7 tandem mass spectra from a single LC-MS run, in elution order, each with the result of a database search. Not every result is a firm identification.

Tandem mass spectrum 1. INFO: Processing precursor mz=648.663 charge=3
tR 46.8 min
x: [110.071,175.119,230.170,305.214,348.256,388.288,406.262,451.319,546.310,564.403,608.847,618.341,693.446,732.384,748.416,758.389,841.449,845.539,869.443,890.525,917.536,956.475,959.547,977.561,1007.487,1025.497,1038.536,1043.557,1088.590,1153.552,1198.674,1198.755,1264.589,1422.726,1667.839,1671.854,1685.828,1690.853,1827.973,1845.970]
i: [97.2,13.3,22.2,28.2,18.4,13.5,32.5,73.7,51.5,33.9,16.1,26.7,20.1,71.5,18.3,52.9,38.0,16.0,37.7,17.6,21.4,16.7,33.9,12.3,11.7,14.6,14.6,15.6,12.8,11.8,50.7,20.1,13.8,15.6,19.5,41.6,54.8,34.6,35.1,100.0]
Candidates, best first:
1) (tmtpro)-TPDGGHSS(ph)QEIK(tmtpro), near certain, 99%
Peak identities: 110.071 [imm H]; 305.214 [tag ion]; 406.262 [b1]; 451.319 [y1]; 564.403 [y2]; 618.341 [b3]; 693.446 [y3]; 732.384 [b5]; 841.449 [a6]; 869.443 [b6]; 890.525 [y5-H3PO4]; 956.475 [b7]; 977.561 [y6-H3PO4]; 1025.497 [b8-H3PO4]; 1153.552 [b9-H3PO4]

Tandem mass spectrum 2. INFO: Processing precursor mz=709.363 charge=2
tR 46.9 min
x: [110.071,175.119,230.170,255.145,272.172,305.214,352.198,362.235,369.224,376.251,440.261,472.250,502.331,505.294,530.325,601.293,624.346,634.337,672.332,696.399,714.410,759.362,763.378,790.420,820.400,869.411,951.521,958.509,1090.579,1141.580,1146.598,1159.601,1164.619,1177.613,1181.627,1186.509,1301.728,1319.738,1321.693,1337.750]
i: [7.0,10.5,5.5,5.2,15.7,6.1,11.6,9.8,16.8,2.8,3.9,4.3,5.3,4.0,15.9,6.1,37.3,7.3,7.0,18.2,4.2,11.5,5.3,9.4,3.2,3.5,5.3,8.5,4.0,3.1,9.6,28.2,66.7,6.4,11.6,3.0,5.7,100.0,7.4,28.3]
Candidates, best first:
1) (tmtpro)-GPAPS(ph)PSAPPR, near certain, 99%
Peak identities: 175.119 [y1]; 255.145 [y2-NH3]; 272.172 [y2]; 305.214 [tag ion]; 352.198 [y3-NH3]; 362.235 [b1]; 369.224 [y3]; 440.261 [y4]; 502.331 [a3]; 530.325 [b3]; 624.346 [y6]; 696.399 [b5-H3PO4]; 790.420 [y8-H3PO4]; 951.521 [b8-H3PO4]; 958.509 [y10-H3PO4]

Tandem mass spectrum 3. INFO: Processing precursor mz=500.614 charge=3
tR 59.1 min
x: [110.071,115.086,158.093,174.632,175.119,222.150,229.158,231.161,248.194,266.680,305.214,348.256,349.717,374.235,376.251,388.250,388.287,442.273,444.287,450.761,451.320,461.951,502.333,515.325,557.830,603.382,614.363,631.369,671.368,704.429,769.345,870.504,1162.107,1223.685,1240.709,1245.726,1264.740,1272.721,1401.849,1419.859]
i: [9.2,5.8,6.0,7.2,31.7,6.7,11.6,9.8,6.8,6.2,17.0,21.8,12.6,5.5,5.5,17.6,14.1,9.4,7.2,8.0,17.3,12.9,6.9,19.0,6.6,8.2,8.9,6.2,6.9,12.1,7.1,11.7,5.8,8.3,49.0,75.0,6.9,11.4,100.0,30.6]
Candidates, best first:
1) (tmtpro)-RAPS(ph)TTLTLR, near certain, 99%
Peak identities: 158.093 [y1-NH3]; 175.119 [y1]; 231.161 [b1^2]; 266.680 [b2^2]; 305.214 [tag ion]; 349.717 [b4-H3PO4^2]; 450.761 [b6-H3PO4^2]; 502.333 [y4]; 515.325 [b2-NH3]; 557.830 [b8-H3PO4^2]; 603.382 [y5]; 704.429 [y6]; 870.504 [y8-H3PO4]

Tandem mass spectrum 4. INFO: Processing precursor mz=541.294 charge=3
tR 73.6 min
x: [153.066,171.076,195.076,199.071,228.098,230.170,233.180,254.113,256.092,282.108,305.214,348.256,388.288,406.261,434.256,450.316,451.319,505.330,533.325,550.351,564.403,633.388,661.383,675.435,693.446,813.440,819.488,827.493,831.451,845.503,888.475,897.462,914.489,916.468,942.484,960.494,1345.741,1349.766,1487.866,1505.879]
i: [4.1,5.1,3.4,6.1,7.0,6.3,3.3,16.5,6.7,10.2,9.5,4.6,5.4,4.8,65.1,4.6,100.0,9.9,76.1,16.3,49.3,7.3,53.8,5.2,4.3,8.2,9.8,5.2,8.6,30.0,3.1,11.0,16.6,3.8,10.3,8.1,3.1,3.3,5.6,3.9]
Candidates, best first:
1) (tmtpro)-EVQTS(ph)ELK(tmtpro), likely, 65%
2) (tmtpro)-EVQT(ph)SELK(tmtpro), long shot, 30%
Peak identities, assuming the first: 305.214 [tag ion]; 406.261 [a1]; 434.256 [b1]; 451.319 [y1]; 505.330 [a2]; 533.325 [b2]; 564.403 [y2]; 633.388 [a3]; 661.383 [b3]; 675.435 [y3-H2O]; 693.446 [y3]; 831.451 [b5-H3PO4]; 960.494 [b6-H3PO4]

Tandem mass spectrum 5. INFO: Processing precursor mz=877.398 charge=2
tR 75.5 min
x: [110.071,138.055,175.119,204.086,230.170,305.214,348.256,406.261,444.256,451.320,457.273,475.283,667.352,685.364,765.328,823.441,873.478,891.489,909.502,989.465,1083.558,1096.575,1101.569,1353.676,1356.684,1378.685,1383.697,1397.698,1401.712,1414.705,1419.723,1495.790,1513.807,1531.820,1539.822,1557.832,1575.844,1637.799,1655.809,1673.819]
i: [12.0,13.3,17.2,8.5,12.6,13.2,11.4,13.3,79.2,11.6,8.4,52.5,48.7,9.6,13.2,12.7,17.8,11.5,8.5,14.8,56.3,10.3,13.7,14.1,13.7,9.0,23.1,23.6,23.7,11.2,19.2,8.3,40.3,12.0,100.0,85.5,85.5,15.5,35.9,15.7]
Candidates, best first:
1) (tmtpro)-TS(ph)PYGVPGS(ph)PATR, near certain, 99%
Peak identities: 175.119 [y1]; 305.214 [tag ion]; 406.261 [b1]; 444.256 [y4]; 475.283 [b2-H3PO4]; 667.352 [y7-H3PO4]; 765.328 [y7]; 823.441 [y9-H3PO4]; 891.489 [b6-H3PO4]; 989.465 [b6]; 1083.558 [y11-H3PO4]

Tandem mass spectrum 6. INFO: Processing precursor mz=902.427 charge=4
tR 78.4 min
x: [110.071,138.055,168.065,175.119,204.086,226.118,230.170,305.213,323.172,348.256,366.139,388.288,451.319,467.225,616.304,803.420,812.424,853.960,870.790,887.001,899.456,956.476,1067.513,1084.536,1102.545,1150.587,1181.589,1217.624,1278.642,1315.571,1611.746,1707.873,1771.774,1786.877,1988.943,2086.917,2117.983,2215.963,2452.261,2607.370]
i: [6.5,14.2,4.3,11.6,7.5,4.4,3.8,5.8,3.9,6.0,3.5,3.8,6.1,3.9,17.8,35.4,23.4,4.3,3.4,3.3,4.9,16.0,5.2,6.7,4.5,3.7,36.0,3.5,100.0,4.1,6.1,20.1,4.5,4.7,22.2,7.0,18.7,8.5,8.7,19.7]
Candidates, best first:
1) (tmtpro)-TGEQT(ph)PPHEHIC(cam)LSDELPPQGSPVPTQDR, very likely, 85%
2) (tmtpro)-T(ph)GEQTPPHEHIC(cam)LSDELPPQGSPVPTQDR, long shot, 15%
Peak identities, assuming the first: 110.071 [imm H]; 175.119 [y1]; 226.118 [internal PQ]; 305.213 [tag ion]; 323.172 [internal PPQ]; 467.225 [internal PPQGS]; 616.304 [y5]; 803.420 [b5-H3PO4]; 812.424 [y7]; 899.456 [y8]; 956.476 [y9]; 1067.513 [y10-NH3]; 1084.536 [y10]; 1181.589 [y11]; 1278.642 [y12]; 1611.746 [b11]; 1771.774 [b12]; 1786.877 [b13-H3PO4]; 1988.943 [b15-H3PO4]; 2086.917 [b15]; 2117.983 [b16-H3PO4]; 2215.963 [b16]

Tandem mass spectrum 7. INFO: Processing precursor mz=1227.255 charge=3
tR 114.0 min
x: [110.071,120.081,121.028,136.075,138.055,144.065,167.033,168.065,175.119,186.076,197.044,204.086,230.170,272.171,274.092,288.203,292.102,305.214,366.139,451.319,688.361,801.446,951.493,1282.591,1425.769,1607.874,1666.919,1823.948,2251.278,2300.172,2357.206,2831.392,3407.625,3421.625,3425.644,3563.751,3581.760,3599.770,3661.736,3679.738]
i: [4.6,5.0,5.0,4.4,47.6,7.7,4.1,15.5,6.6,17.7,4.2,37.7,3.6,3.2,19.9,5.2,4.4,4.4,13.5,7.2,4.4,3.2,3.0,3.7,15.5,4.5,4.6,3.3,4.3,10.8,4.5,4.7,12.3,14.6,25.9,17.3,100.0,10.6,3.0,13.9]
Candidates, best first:
1) (tmtpro)-STEESLSEDVFTESELS(ph)PIREELPSSELR, very likely, 85%
Peak identities: 120.081 [imm F]; 175.119 [y1]; 288.203 [y2]; 305.214 [tag ion]; 688.361 [y6]; 801.446 [y7]; 951.493 [b6]; 1282.591 [b9]; 1425.769 [y12]; 1607.874 [y14-H3PO4]; 1823.948 [y16-H3PO4]; 2300.172 [y20-H3PO4]; 2831.392 [y25-H3PO4]; 3407.625 [b28-H3PO4]; 3679.738 [p]

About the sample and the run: Species: Rattus norvegicus. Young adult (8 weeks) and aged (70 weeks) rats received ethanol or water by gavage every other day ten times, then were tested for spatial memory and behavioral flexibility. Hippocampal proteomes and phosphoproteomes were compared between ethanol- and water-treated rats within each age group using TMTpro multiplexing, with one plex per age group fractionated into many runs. The sample: material: hippocampus; time: aged (70 weeks old at start); extract: phosphopeptide enrichment; tmt mix: ethanol gavage and water gavage rats; fraction: 4. For digestion, trypsin was used. Measurements were performed with Q Exactive HF as the instrument.